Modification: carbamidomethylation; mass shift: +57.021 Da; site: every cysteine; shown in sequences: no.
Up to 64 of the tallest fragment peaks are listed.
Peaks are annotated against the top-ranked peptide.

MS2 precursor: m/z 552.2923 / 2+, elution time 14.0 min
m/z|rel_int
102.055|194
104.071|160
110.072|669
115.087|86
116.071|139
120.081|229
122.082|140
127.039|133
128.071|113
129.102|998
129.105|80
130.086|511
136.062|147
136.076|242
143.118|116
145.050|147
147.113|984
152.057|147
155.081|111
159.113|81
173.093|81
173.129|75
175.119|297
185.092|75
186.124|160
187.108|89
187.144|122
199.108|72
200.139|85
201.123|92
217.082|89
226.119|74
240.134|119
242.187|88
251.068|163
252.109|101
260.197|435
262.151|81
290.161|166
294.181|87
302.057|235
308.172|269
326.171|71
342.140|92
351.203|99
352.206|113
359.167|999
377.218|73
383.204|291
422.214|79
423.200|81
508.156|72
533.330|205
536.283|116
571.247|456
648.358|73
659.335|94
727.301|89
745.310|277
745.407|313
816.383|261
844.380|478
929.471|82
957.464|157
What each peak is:
y1-H2O 129.102
y1-NH3 130.086
y1 147.113
internal-SV-CO 159.113
internal-SV 187.108
y2-H2O 242.187
y2 260.197
b3-NH3 342.140
b3 359.167
y5 533.330
b5 571.247
y6 648.358
b7-H2O 727.301
b7 745.310
y7 745.407
a8 816.383
b8 844.380
a9 929.471
b9 957.464
Rank 1: RSDPN[+0.9840]SSVLK - 99%
Formula: C45H78N14O18
Monoisotopic mass: 1102.5619 Da
Intensity explained: 51%
Bond coverage: 6 of 9
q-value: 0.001
Order not shown by the fragments: R1-D3

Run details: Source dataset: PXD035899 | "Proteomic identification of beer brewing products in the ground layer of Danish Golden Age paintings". Sample details: material: painting ground layer (canvas). Cleaved with trypsin. Data were collected with HCD fragmentation on Q Exactive HF.